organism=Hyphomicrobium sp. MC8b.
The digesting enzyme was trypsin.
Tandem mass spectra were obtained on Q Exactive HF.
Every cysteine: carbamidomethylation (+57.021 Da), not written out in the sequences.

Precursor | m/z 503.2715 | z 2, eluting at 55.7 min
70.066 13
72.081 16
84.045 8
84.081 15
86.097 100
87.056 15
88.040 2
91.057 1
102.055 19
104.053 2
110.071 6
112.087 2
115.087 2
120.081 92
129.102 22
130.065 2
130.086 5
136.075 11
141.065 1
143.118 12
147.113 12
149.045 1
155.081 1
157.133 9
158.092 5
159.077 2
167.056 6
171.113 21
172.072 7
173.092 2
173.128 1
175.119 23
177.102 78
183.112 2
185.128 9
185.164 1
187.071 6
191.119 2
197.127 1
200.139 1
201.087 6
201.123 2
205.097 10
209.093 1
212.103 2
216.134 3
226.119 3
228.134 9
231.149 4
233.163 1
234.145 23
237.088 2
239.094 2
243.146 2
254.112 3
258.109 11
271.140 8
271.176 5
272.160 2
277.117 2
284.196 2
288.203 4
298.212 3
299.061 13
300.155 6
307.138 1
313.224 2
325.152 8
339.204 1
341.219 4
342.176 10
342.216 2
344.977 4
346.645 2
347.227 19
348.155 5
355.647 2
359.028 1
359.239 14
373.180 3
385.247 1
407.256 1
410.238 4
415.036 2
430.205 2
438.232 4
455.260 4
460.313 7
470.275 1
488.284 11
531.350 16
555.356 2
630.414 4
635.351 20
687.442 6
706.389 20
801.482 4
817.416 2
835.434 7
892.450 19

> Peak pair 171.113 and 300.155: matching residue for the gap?
The gap equals 129.042 and corresponds to glutamate (E), which has a residue mass of 129.043.

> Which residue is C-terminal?
R = arginine.

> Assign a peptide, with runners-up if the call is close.
1. LGEAFEALR (99%)

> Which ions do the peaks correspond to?
imm. L/I (86.097), imm. F (120.081), y1 (175.119), b2 (171.113), y6 (706.389), y5 (635.351), y8 (892.450), imm. E (102.055), y3 (359.239), a2 (143.118), y4 (488.284), internal-GEA (258.109), internal-AL (185.128), internal-AL-28 (157.133), imm. E-18 (84.045), y7 (835.434), internal-EA (201.087), internal-GE (187.071), b3 (300.155), y2-17 (271.176), y1-17 (158.092), internal-EAF (348.155), y2 (288.203), internal-GE-28 (159.077), a3 (272.160), imm. R-17 (112.087), y7-18 (817.416), internal-EA-28 (173.092), internal-FE (277.117), y3-17 (342.216), y4-18 (470.275)

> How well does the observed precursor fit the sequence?
The computed m/z is 503.2718; the error is therefore -0.6 ppm.

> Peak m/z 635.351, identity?
For m/z 635.351, the assignment is y5: the last 5 residues (FEALR), charge 1+.

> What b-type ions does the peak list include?
b2 and b3.

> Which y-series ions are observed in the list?
y1, y2, y3, y4, y5, y6, y7 and y8.